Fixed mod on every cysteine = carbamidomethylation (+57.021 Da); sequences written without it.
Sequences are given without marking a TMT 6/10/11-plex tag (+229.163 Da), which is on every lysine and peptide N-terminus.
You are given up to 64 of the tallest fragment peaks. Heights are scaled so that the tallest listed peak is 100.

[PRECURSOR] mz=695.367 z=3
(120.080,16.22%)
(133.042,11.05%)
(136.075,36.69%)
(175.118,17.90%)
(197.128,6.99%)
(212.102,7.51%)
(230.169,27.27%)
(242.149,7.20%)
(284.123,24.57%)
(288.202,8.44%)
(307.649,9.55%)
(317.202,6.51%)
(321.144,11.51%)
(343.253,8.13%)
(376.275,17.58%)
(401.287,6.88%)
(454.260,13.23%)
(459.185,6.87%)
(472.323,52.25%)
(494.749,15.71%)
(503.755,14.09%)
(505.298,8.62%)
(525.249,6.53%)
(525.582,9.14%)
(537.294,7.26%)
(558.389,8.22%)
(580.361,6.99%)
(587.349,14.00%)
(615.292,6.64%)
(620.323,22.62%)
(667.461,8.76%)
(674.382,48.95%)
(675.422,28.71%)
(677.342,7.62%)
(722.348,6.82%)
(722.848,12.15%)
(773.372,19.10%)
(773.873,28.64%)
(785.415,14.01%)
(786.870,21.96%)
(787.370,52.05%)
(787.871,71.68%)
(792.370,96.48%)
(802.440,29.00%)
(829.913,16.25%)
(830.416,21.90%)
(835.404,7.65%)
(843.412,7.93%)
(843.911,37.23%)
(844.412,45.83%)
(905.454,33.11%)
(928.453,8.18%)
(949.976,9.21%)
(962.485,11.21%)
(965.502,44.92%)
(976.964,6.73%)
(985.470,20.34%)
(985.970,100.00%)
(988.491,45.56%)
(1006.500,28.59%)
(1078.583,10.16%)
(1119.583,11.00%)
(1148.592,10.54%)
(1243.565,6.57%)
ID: FQDGDLTLYQSN[+0.9840]AILR
Estimated confidence: 0.99
Modified residues: deamidation on N12; Formula: C90[13C]4H147N22[15N]O30; Calculated mass: 2083.0789 Da; Bond coverage: 14 of 15; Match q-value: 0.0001; Protein: glutathione transferase (GSTP1, A0ABI7Z468); Protein's organism: Felis catus; Residues whose order the peaks leave open: F1-Q2
Matched peaks: 120.08 is F immonium | 136.08 is Y immonium | 175.12 is y1 | 230.17 is tag ion | 288.20 is y2 | 401.29 is y3 | 472.32 is y4 | 505.30 is b2 | 587.35 is y5 | 620.32 is b3 | 674.38 is y6 | 677.34 is b4 | 785.42 is y7-NH3 | 792.37 is b5 | 802.44 is y7 | 905.45 is b6 | 965.50 is y8 | 988.49 is b7-H2O | 1006.50 is b7 | 1078.58 is y9 | 1119.58 is b8

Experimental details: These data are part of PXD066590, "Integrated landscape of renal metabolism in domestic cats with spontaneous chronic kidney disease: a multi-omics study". Sampled organism(s): Felis catus. The sample: material: kidney cortex. Proteins were proteolysed with trypsin. Instrument for these spectra: Orbitrap Fusion Lumos.